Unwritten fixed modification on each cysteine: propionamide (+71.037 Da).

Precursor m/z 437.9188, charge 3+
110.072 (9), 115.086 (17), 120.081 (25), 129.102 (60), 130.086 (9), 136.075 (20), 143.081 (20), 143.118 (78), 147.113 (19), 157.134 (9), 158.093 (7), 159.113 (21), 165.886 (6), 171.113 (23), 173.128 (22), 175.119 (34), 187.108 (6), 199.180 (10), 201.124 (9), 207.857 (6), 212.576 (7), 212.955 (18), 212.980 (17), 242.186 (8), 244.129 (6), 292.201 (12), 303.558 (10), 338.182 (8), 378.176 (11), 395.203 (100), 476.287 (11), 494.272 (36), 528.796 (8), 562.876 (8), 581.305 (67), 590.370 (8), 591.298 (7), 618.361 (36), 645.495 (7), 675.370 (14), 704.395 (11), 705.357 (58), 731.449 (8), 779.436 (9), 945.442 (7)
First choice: AAIKYALSVGYR (0.99)
Mods: none
Theoretical neutral mass: 1310.7347 Da
Protein: Aldo-keto reductase family 1 member A1 (AKR1A1, Q3ZCJ2)
Position in protein: 31-42
Precursor neutral mass: 1310.735 Da
Annotation: 115.086 (a2); 136.075 (immonium Y); 143.081 (b2); 158.093 (y1-NH3); 159.113 (internal SV-CO); 173.128 (internal LS-CO); 175.119 (y1); 187.108 (internal SV); 201.124 (internal LS); 242.186 (internal IK); 244.129 (internal SVG); 338.182 (y2); 378.176 (y3-NH3); 395.203 (y3); 476.287 (internal AIKY); 494.272 (y4); 528.796 (y9^2); 581.305 (y5); 590.370 (a6); 618.361 (b6); 731.449 (b7)

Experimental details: Sample source (organism): Bos taurus. Sample conditions: strain: German Holstein; material: kidney cortex and medulla; medium: total mixed ration, 15% crude protein. Digestion protease: trypsin. Acquisition was done on Q Exactive HF.